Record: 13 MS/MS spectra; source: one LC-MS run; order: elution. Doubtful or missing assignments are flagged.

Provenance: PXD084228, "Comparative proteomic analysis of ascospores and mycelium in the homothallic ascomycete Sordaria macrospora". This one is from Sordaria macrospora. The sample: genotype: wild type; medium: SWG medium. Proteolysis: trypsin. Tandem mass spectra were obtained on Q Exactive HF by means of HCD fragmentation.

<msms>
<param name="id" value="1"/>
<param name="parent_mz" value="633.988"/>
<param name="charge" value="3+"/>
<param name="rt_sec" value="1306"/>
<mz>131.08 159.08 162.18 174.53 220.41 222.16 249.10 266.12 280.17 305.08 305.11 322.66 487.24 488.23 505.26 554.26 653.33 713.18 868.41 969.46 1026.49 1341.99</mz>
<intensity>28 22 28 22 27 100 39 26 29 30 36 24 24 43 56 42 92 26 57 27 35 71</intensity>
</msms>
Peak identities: {"653.33": "y5", "868.41": "y8", "505.26": "b5", "488.23": "b5-NH3", "554.26": "y4", "249.10": "b2-NH3", "1026.49": "y10", "131.08": "internal-SA-CO", "969.46": "y9", "266.12": "b2", "487.24": "b5-H2O", "159.08": "internal-SA"}
Shortlist:
#1 QHAPAPISAGTGSAVSYER via the M+1 peak	highly likely, 90%

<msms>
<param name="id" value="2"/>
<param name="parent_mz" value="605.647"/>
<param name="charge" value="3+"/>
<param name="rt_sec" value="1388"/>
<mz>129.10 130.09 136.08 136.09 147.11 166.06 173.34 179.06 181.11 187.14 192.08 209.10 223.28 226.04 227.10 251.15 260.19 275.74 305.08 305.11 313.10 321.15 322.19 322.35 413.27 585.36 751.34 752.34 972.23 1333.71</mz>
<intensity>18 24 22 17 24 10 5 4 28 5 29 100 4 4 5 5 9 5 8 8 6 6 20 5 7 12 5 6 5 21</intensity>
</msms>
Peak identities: {"209.10": "b2", "181.11": "a2", "147.11": "y1", "130.09": "y1-NH3", "136.08": "imm Y", "322.19": "b3", "129.10": "y1-H2O", "585.36": "y5", "260.19": "y2", "227.10": "internal-PE", "251.15": "internal-HI"}
Shortlist:
#1 AHIGAGYYGTHTPEVIK via the M+1 peak	highly likely, 90%

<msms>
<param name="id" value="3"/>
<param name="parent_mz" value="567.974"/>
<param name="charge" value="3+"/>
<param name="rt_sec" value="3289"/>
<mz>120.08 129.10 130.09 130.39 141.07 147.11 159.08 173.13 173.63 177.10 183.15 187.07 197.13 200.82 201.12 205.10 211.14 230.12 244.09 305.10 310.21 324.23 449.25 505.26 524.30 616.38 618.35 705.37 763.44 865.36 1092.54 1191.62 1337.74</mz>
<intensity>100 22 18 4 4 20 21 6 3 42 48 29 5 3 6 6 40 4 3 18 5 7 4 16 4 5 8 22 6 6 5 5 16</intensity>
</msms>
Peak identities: {"187.07": "b2", "129.10": "y1-H2O", "705.37": "y7", "159.08": "a2", "147.11": "y1", "130.09": "y1-NH3", "505.26": "y5", "618.35": "y6", "201.12": "y2-NH3", "1092.54": "y11", "1191.62": "y12", "310.21": "internal-PIV", "230.12": "internal-ASA"}
Shortlist:
#1 GELPIVSATQSLEASAK via the M+1 peak	highly likely, 90%

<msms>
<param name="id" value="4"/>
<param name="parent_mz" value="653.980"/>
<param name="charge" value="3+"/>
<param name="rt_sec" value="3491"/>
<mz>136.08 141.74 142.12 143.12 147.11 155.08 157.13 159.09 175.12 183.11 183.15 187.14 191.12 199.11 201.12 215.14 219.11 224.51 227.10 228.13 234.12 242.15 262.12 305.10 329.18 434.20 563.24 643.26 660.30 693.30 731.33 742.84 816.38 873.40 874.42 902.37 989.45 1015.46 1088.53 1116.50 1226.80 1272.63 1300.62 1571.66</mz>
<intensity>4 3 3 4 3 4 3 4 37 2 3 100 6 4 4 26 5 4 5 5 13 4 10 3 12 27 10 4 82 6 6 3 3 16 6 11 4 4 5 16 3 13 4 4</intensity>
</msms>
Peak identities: none made
Shortlist: no reliable match

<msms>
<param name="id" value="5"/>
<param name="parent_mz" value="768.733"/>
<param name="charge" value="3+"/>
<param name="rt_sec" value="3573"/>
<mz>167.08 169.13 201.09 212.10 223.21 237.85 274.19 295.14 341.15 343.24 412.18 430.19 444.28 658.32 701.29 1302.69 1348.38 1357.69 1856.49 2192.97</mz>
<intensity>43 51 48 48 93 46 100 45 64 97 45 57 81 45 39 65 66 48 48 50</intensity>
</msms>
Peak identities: {"343.24": "y3", "444.28": "y4", "341.15": "b4-H2O", "430.19": "b5", "201.09": "b2", "1357.69": "y12", "412.18": "b5-H2O"}
Shortlist:
#1 EASAAVASFIN[+0.9840]GRIEDLDTPVK	about even, 60%

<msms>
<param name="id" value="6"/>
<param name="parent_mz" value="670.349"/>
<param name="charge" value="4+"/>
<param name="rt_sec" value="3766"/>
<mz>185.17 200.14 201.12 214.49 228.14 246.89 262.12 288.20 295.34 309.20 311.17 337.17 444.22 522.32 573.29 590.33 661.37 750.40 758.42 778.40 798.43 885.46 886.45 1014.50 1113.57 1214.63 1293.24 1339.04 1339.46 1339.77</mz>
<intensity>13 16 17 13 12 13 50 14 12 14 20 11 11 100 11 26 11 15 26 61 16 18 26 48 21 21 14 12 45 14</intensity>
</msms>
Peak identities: {"522.32": "y4", "778.40": "b6", "262.12": "internal-NF", "1014.50": "y8", "886.45": "y7 M+1", "1113.57": "y9", "1214.63": "y10", "311.17": "internal-PVN", "885.46": "y7", "201.12": "internal-TV", "798.43": "y6", "200.14": "internal-NI-CO", "750.40": "a6", "288.20": "y2", "185.17": "a2", "228.14": "internal-NI"}
Shortlist:
#1 VIHNQWPVNFNITVESFEPHIR via the M+2 peak	more likely than not, 70%
#2 VIHNQWPVN[+0.9840]FNITVESFEPHIR via the M+1 peak	less likely, 10%
#3 VIHNQWPVNFN[+0.9840]ITVESFEPHIR via the M+1 peak	less likely, 10%
Deamidation and a 13C precursor both add about 1 Da.

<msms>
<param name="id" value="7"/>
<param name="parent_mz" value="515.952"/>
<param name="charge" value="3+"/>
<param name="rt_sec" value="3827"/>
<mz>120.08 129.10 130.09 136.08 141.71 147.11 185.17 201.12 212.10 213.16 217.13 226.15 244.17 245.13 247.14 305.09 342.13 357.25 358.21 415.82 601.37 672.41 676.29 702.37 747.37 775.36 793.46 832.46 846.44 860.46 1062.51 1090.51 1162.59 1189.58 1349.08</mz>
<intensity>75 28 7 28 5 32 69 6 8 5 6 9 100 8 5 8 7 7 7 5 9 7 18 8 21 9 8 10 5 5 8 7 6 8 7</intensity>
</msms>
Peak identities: {"244.17": "y2", "120.08": "imm F", "185.17": "a2", "147.11": "y1", "129.10": "y1-H2O", "747.37": "a7", "676.29": "b6", "601.37": "y5", "226.15": "y2-H2O", "775.36": "b7", "1189.58": "b11", "212.10": "internal-PN", "245.13": "internal-PF", "357.25": "y3", "130.09": "y1-NH3", "672.41": "y6", "358.21": "internal-PFL", "217.13": "internal-PF-CO", "213.16": "b2"}
Shortlist:
#1 LVDDPNVVAPFLPK, carrying a sodium ion in place of a proton (+21.982 Da) at an undetermined site	highly likely, 90%

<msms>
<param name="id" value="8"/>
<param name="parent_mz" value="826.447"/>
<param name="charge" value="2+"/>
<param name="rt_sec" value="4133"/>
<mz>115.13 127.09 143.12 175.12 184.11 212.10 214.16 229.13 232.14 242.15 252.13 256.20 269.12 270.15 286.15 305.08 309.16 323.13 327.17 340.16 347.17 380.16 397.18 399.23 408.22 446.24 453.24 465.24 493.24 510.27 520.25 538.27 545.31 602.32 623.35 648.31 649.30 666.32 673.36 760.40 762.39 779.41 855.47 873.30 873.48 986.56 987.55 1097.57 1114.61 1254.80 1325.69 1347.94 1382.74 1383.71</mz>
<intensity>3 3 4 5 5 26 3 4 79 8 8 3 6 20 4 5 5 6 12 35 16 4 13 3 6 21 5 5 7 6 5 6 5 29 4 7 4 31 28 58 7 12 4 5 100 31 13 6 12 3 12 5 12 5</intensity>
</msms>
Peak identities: {"873.48": "y9", "232.14": "y2", "760.40": "y8", "340.16": "internal-PNQ", "986.56": "y10", "666.32": "b6", "602.32": "y6", "673.36": "y7", "212.10": "internal-PN", "446.24": "y4", "270.15": "b2", "347.17": "y3", "397.18": "internal-GPNQ", "1114.61": "y11", "779.41": "b7", "1382.74": "y14", "327.17": "b3", "242.15": "a2", "252.13": "b2-H2O", "762.39": "b7-NH3", "648.31": "b6-H2O", "510.27": "a5", "269.12": "internal-GPN", "538.27": "b5", "184.11": "internal-PN-CO", "309.16": "b3-H2O", "520.25": "b5-H2O", "545.31": "y5", "175.12": "y1", "649.30": "b6-NH3", "855.47": "y9-H2O"}
Shortlist:
#1 [+27.9949]-QLGPNQILSAGVVDGR	highly likely, 85%

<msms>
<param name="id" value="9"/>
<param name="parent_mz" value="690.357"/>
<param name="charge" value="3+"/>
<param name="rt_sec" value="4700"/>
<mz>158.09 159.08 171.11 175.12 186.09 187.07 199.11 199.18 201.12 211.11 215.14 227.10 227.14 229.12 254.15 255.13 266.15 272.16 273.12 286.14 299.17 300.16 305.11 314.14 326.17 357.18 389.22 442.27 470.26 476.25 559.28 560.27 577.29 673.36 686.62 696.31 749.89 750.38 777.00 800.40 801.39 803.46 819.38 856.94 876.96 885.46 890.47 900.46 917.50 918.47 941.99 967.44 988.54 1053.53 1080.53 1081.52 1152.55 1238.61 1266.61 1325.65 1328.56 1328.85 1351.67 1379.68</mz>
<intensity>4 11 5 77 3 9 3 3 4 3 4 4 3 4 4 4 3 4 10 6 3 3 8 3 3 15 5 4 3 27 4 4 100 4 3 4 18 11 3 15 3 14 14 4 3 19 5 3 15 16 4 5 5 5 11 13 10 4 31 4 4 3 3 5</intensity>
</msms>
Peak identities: {"577.29": "y5", "175.12": "y1", "1266.61": "b12", "476.25": "y4", "885.46": "y16²⁺", "749.89": "y13²⁺", "918.47": "b9", "917.50": "y8", "800.40": "y14²⁺", "357.18": "b4", "819.38": "b8", "803.46": "y7", "1081.52": "b10", "159.08": "a2", "273.12": "y2-NH3", "1152.55": "b11", "187.07": "b2", "286.14": "internal-DLG", "389.22": "y3", "171.11": "internal-LG", "1379.68": "b13", "988.54": "y9", "272.16": "a3", "856.94": "y15²⁺", "215.14": "internal-LT", "158.09": "y1-NH3", "559.28": "y5-H2O", "560.27": "y5-NH3", "941.99": "y17²⁺", "442.27": "a5", "229.12": "internal-DL", "201.12": "internal-DL-CO", "1238.61": "a12", "300.16": "b3", "470.26": "b5", "876.96": "y16-NH3²⁺", "199.11": "internal-TP", "186.09": "internal-AN", "900.46": "b9-H2O"}
Shortlist:
#1 ADLGLTPEVYANLLTSVDR plus a sodium ion in place of a proton (+21.982 Da), site not determined	highly likely, 90%

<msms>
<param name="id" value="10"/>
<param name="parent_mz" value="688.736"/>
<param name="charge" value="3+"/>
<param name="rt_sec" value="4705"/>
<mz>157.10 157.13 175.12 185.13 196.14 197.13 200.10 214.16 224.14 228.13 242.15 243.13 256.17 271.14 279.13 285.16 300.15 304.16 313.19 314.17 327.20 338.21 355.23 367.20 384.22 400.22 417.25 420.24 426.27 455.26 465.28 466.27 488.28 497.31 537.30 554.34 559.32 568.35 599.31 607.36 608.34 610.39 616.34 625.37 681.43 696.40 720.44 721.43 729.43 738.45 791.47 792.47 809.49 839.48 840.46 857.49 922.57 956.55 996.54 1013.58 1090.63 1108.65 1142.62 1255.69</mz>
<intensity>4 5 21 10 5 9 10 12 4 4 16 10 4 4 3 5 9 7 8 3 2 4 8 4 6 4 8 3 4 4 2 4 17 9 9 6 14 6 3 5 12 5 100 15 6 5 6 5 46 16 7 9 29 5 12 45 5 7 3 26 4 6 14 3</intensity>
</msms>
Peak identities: {"175.12": "y1", "1142.62": "b10", "200.10": "b2", "537.30": "b5-H2O", "313.19": "b3", "426.27": "b4", "1255.69": "b11"}
Shortlist:
#1 QALIERTQTTLRHVIGAR via the M+1 peak	more likely than not, 70%

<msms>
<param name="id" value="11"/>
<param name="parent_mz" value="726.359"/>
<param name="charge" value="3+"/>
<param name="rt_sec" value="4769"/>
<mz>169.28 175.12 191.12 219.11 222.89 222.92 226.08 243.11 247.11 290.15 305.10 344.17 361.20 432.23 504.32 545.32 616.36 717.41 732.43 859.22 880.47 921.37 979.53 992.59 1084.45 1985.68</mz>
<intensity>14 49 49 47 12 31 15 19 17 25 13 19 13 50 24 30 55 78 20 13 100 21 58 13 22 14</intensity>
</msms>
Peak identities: {"880.47": "y7", "717.41": "y6", "979.53": "y8", "616.36": "y5", "432.23": "y3", "175.12": "y1", "191.12": "a2", "219.11": "b2", "545.32": "y4", "290.15": "b3", "1084.45": "b10", "921.37": "b9", "344.17": "y2-NH3", "361.20": "y2"}
Shortlist:
#1 FAAIC[+57.0215]GDGEYIVYTALAWR via the M+1 peak	almost certain, 99%

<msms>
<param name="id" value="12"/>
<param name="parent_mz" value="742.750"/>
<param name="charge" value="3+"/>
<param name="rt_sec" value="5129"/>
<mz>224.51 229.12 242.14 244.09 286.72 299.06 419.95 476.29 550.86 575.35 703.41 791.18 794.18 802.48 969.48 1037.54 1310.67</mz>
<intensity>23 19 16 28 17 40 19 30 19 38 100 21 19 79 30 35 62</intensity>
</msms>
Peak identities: {"703.41": "y6", "802.48": "y7", "1310.67": "b11", "575.35": "y5", "476.29": "y4", "969.48": "b8", "244.09": "b2", "229.12": "internal-LD"}
Shortlist:
#1 DQLLTHNFLLDIVQVTISR via the M+1 peak	highly likely, 90%

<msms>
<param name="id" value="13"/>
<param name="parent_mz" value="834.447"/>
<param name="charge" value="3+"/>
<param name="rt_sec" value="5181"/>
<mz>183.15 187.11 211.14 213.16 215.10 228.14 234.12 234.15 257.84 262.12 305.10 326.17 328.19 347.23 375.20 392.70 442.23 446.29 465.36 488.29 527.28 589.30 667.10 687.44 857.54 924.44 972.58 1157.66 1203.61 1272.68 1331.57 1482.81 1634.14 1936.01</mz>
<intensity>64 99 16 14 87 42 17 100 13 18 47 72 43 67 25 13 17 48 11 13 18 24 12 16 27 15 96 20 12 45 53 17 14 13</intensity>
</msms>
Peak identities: {"234.15": "y2", "187.11": "a2", "972.58": "y9", "215.10": "b2", "326.17": "internal-PID", "347.23": "y3", "183.15": "internal-PI-CO", "446.29": "y4", "1272.68": "y12", "328.19": "b3", "228.14": "internal-IN", "857.54": "y8", "375.20": "internal-INF", "589.30": "b5", "1157.66": "y11", "262.12": "internal-NF", "234.12": "internal-NF-CO", "1482.81": "y14", "442.23": "b4", "211.14": "internal-PI", "687.44": "y6", "213.16": "internal-VI", "488.29": "internal-INFL"}
Shortlist:
#1 DVINFLSETPIDGQN[+0.9840]GLQIVLSK	almost certain, 99%